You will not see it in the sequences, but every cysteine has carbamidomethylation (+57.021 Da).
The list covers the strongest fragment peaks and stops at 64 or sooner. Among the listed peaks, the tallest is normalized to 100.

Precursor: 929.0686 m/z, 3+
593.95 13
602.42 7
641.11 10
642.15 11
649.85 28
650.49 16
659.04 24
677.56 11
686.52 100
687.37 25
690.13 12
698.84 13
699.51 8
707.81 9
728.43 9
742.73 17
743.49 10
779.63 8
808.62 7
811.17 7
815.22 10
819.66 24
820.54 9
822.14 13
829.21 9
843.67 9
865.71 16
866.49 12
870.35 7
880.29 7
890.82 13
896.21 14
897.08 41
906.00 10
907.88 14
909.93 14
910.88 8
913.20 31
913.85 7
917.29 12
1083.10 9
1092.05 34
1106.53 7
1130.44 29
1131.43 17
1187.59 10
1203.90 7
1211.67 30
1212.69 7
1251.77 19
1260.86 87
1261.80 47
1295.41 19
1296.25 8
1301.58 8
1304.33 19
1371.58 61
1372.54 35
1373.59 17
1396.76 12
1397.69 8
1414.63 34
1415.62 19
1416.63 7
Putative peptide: SRTLS(ph)QSSESGTLPSGPPGHTM(ox)EVSC
Confidence in the match: 20%
Other contenders: SRTLSQSS(ph)ESGTLPSGPPGHTM(ox)EVSC (prob. 20%); SRTLSQS(ph)SESGTLPSGPPGHTM(ox)EVSC (prob. 15%); S(ph)RTLSQSSESGTLPSGPPGHTM(ox)EVSC (prob. 15%)
The peaks do not settle the modification site.
Neutral mass: 2784.184 Da
Ions assigned (best match): 602.42 -> b12-H3PO4^2+; 641.11 -> y5; 659.04 -> b13-H3PO4^2+; 686.52 -> y13^2+; 698.84 -> b13-H2O^2+; 707.81 -> b13^2+ or b14-H3PO4^2+; 779.63 -> b16-H3PO4^2+; 822.14 -> y16^2+; 865.71 -> y17^2+; 1130.44 -> y10; 1131.43 -> y10 M+1; 1187.59 -> y11; 1251.77 -> b24-H2O^2+; 1260.86 -> b24^2+; 1301.58 -> b12; 1304.33 -> b25^2+; 1371.58 -> y13; 1372.54 -> y13 M+1; 1414.63 -> b13; 1415.62 -> b13 M+1

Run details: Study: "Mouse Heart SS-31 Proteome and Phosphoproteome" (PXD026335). This one is from Mus musculus. Recorded for this sample: material: heart; extract: phosphopeptide enrichment (Fe-IMAC); method: LTQ Orbitrap Velos, CID ion trap MS/MS. Digestion of the proteins employed trypsin. Fragmentation = CID. The fragment scans are low resolution (about ±0.5 m/z).